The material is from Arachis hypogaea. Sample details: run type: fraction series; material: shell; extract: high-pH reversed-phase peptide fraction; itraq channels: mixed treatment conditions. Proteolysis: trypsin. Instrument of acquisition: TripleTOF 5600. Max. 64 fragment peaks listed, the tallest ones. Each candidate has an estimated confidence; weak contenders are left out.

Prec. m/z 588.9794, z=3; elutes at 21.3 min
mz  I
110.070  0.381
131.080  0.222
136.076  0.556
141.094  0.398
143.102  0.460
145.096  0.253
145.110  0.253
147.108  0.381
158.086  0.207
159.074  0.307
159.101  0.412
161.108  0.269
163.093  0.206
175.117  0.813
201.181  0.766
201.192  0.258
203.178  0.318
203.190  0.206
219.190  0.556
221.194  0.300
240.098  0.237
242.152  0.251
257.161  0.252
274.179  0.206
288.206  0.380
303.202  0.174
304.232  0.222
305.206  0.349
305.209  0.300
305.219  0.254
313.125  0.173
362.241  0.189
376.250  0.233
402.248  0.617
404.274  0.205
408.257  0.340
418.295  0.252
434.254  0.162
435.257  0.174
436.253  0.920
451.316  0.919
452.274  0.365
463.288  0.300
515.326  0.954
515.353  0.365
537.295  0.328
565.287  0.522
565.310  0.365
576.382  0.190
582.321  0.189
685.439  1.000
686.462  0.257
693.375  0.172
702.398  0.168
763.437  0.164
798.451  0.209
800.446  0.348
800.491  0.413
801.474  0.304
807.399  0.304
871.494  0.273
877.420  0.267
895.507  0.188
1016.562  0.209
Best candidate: (+304.21)-MEQGGSADGILQVR - 99%
Molecular formula: C66[13C]7H125N22[15N]O25S
Explained intensity: 31%
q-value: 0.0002
Precursor neutral mass: 1763.916 Da
Labelled peaks: 175.12 is y1; 257.16 is y2-NH3; 305.21 is whole tag; 402.25 is y3; 408.26 is a1; 436.25 is b1; 515.33 is y4; 537.30 is a2; 565.29 is b2; 685.44 is y6; 807.40 is b5; 871.49 is y8; 877.42 is b6-NH3